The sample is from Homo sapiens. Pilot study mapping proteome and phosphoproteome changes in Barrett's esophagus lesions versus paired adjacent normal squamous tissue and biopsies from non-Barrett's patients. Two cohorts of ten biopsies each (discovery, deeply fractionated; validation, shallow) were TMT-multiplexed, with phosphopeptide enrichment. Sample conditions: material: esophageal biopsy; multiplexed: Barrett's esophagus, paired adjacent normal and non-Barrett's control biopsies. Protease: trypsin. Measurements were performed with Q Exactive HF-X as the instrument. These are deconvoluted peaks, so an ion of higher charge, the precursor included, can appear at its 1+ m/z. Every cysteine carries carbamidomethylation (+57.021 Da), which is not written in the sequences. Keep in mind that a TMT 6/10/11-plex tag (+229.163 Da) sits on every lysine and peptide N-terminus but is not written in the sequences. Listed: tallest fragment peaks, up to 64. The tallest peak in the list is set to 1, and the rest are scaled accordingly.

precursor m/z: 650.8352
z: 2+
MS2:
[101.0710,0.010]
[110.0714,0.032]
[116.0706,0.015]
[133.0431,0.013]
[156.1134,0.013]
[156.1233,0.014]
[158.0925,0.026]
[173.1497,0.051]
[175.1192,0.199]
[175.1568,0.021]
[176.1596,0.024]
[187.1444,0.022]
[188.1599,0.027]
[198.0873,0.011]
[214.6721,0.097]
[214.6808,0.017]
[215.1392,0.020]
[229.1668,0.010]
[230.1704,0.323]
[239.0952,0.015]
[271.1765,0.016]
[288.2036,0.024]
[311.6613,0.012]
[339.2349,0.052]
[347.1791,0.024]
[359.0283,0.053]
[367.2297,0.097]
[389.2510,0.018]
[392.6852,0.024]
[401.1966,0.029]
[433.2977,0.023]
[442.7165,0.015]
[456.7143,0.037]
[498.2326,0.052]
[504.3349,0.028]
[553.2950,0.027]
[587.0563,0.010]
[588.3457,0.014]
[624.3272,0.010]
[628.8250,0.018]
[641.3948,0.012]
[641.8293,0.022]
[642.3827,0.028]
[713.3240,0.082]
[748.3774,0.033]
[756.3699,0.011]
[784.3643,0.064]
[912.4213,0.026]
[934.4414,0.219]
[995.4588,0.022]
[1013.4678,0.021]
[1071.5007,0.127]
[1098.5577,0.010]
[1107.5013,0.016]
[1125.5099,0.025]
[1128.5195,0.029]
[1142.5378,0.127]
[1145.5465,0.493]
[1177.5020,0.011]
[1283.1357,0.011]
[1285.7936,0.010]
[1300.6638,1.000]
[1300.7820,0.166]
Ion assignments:
mz,ion
175.1192,y1 +R
288.2036,y2 +I
389.2510,y3 +T
588.3457,y5 +AQ
748.3774,y6 +C
934.4414,y8 +GE
367.2297,b1 +H
553.2950,b3 +GE
713.3240,b4 +C
784.3643,b5 +A
392.6852,b5^2
912.4213,b6 +Q
456.7143,b6^2
1013.4678,b7 +T
158.0925,y1-NH3
271.1765,y2-NH3
995.4588,b7-H2O
498.2326,b7-H2O^2
339.2349,a1
756.3699,a5
641.8293,precursor-H2O^2
1300.6638,precursor
101.0710,imm Q
110.0714,imm H
133.0431,imm C(cam)
230.1704,cleaved tag
Likeliest peptide: HGECAQTIR (99%)
PTMs: only the fixed ones
Calculated monoisotopic mass: 1299.6557 Da
Mass error: +0.1 ppm
Intensity explained: 60%
Backbone bonds with an ion: 7 of 8
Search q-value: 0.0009
Residues the ladder does not order: G2-E3